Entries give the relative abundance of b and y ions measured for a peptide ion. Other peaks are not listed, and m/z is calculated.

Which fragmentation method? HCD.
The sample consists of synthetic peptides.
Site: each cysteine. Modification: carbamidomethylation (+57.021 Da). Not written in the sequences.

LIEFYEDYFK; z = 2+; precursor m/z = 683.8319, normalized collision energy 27
147.113 5 y1
227.175 54 b2
294.181 8 y2
356.218 17 b3
432.692 4 y6^2+
457.245 11 y3
503.286 3 b4
572.271 13 y4
701.314 16 y5
864.377 30 y6
1011.446 42 y7
1140.488 100 y8
1253.573 8 y9

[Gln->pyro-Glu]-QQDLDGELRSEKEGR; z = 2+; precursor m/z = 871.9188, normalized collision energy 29
175.119 3 y1
232.140 17 y2
240.098 1 b2
355.125 3 b3
361.183 2 y3
468.209 1 b4
487.773 15 y8^2+
489.278 6 y4
580.805 100 y10^2+
583.236 1 b5
618.321 1 y5
638.318 2 y11^2+
694.860 35 y12^2+
705.353 4 y6
752.374 1 y13^2+
769.300 1 b7
1038.485 1 b9
1254.560 4 b11
1382.655 1 b12
1511.697 6 b13
1568.719 1 b14

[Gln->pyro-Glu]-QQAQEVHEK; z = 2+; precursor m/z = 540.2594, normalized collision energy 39
147.113 28 y1
240.098 100 b2
276.155 30 y2
311.135 64 b3
413.214 77 y3
512.283 32 y4
568.236 22 b5
641.325 32 y5
840.421 20 y7

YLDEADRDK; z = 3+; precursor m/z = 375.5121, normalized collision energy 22
147.113 3 y1
209.624 1 y3^2+
277.155 6 b2
302.656 5 y5^2+
367.177 15 y6^2+
418.241 4 y3
424.691 100 y7^2+
481.233 75 y8^2+
533.268 5 y4
604.305 13 y5
733.348 5 y6
848.374 4 y7

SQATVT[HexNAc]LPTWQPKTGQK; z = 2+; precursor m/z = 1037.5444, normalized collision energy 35
147.113 3 y1
216.098 32 b2
287.135 21 b3
332.193 4 y3
388.183 13 b4
433.241 16 y4
561.336 3 y5
585.817 9 y10^2+
658.388 96 y6
972.526 10 y8
1073.574 3 y9
1170.627 100 y10
1283.711 12 y11

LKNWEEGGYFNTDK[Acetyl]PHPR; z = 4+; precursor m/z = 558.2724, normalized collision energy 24
175.119 3 y1
242.186 7 b2
272.172 12 y2
336.179 3 b5^2+
338.698 9 y5^2+
385.196 18 y9^3+
396.212 6 y6^2+
400.701 6 b6^2+
409.231 2 y3
429.211 4 b7^2+
439.551 10 y10^3+
446.735 28 y7^2+
477.565 3 y12^3+
503.757 73 y8^2+
506.283 20 y4
539.254 2 b9^2+
542.309 3 b4
577.291 100 y9^2+
658.823 16 y10^2+
671.351 9 b5
676.389 8 y5
687.333 18 y11^2+
706.333 11 y17^3+
715.844 46 y12^2+
780.365 13 y13^2+
791.416 6 y6
800.394 4 b6
844.887 7 y14^2+
857.415 3 b7
892.464 3 y7
914.437 17 b8
1077.500 17 b9

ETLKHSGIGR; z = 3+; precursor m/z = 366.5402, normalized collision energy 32
173.116 1 y3^2+
175.119 20 y1
231.098 2 b2
232.140 37 y2
245.143 1 y5^2+
305.171 11 b5^2+
313.672 49 y6^2+
345.224 20 y3
377.720 15 y7^2+
402.246 66 y4
434.262 5 y8^2+
484.785 3 y9^2+
489.278 100 y5
626.337 48 y6
754.432 6 y7

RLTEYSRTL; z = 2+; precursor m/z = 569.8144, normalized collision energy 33
132.102 17 y1
233.150 42 y2
270.192 8 b2
371.240 8 b3
389.251 4 y3
453.743 100 b7^2+
476.283 8 y4
491.764 4 y8^2+
500.283 58 b4
504.267 46 b8^2+
639.346 50 y5
663.346 42 b5
750.378 38 b6
768.389 21 y6
869.436 58 y7
982.520 54 y8

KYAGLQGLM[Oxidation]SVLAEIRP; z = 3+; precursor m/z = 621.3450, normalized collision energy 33
116.071 7 y1
272.172 7 y2
292.166 2 b2
331.187 2 b6^2+
349.713 3 y6^2+
359.698 6 b7^2+
363.203 3 b3
385.256 25 y3
416.240 5 b8^2+
420.224 2 b4
489.758 7 b9^2+
514.298 24 y4
516.281 1 y9^2+
533.308 11 b5
585.336 66 y5
661.367 10 b6
698.420 100 y6
718.388 24 b7
797.488 10 y7
831.472 24 b8
873.982 2 b16^2+
884.520 28 y8
978.508 5 b9
1031.555 6 y9
1065.540 7 b10
1164.608 5 b11

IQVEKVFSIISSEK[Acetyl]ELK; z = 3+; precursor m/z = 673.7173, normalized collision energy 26
147.113 5 y1
242.150 25 b2
260.197 3 y2
341.218 4 b3
388.213 3 y6^2+
389.239 1 y3
431.729 9 y7^2+
466.266 6 b8^2+
470.261 5 b4
488.271 11 y8^2+
522.808 9 b9^2+
559.345 7 y4
579.350 3 b10^2+
598.356 1 b5
622.866 3 b11^2+
688.388 10 y5
697.424 4 b6
775.420 35 y6
839.967 7 y14^2+
862.452 100 y7
880.477 8 b15^2+
889.501 48 y15^2+
931.525 20 b8
953.530 10 y16^2+
975.536 42 y8
1044.609 36 b9
1088.620 5 y9
1157.693 4 b10
1175.652 6 y10
1322.720 6 y11
1421.789 1 y12

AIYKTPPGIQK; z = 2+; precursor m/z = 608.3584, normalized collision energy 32
147.113 8 y1
185.128 20 b2
275.171 8 y2
320.195 2 y6^2+
348.192 6 b3
388.255 2 y3
434.766 4 y8^2+
445.277 2 y4
476.287 5 b4
516.298 11 y9^2+
542.330 16 y5
572.840 2 y10^2+
577.334 16 b5
639.382 100 y6
674.387 1 b6
740.430 52 y7
828.461 6 b8
868.525 19 y8
941.545 7 b9
1031.588 22 y9
1069.604 3 b10

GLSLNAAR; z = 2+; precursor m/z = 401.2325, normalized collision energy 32
171.113 45 b2
175.119 16 y1
246.156 5 y2
258.145 35 b3
317.193 12 y3
431.236 57 y4
544.320 21 y5
631.352 100 y6

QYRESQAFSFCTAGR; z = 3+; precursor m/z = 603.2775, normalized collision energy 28
175.119 4 y1
232.140 7 y2
282.632 10 y5^2+
292.129 1 b2
303.178 13 y3
332.656 2 b5^2+
356.166 14 y6^2+
396.685 16 b6^2+
399.682 6 y7^2+
404.225 34 y4
432.204 23 b7^2+
448.230 2 b3
473.216 7 y8^2+
505.738 5 b8^2+
549.254 9 b9^2+
564.256 76 y5
577.273 2 b4
664.305 10 b5
711.324 60 y6
758.852 4 y13^2+
792.363 23 b6
798.356 100 y7
840.383 4 y14^2+
863.401 55 b7
945.425 32 y8
1010.469 12 b8
1016.462 10 y9
1097.501 9 b9
1244.569 2 b10

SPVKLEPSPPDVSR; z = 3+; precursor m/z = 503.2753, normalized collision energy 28
175.119 1 y1
185.092 5 b2
284.160 2 b3
287.153 6 y5^2+
335.680 100 y6^2+
361.219 5 y3
376.221 9 b7^2+
412.255 2 b4
419.737 8 b8^2+
427.722 3 y8^2+
468.263 6 b9^2+
476.246 5 y4
525.340 3 b5
573.299 55 y5
574.303 15 b11^2+
612.833 2 y11^2+
654.382 17 b6
662.367 3 y12^2+
670.352 31 y6
751.435 3 b7
757.384 3 y7
838.467 24 b8
854.437 2 y8